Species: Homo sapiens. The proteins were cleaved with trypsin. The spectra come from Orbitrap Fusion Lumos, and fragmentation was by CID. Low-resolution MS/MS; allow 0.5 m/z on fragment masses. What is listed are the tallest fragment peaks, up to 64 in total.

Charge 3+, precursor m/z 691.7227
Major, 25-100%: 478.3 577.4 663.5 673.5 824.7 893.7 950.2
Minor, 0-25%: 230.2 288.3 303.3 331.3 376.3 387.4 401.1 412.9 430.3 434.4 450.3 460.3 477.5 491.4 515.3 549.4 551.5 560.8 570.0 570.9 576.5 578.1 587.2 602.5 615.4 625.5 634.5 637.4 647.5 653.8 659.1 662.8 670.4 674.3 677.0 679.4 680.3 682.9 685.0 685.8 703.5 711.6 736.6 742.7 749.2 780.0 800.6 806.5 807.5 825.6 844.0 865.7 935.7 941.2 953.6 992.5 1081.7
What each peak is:
* 288.3 = y2+
* 387.4 = y3+
* 412.9 = b6++
* 430.3 = b2+
* 477.5 = b7++
* 515.3 = y4+
* 570.0 = b9++
* 602.5 = y5+
* 625.5 = y11++ or b10-H2O++
* 634.5 = b10++
* 711.6 = b5+
* 736.6 = b12++
* 780.0 = b13++
* 806.5 = y7+
* 807.5 = y7+ M+1
* 824.7 = b6+
* 825.6 = b6+ M+1
* 844.0 = b14++
* 893.7 = b15++
* 950.2 = b16++
* 953.6 = b7+
* 992.5 = y9+
* 1081.7 = b8+
Suggested sequence: (tmt)-SLPALIEQGEGFSQVLR
Certainty: 99%
PTMs: a TMT 6/10/11-plex tag on the N-terminus | Monoisotopic mass: 2072.1469 Da | Precursor error: -0.3 ppm | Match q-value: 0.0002 | Protein: Kinetochore-associated protein NSL1 homolog (NSL1, Q96IY1) | Position in protein: 190-206 | Protein's organism: Homo sapiens | Precursor neutral mass: 2072.146 Da | Residues the ladder does not order: S1-L2, P3-L5, G11-F12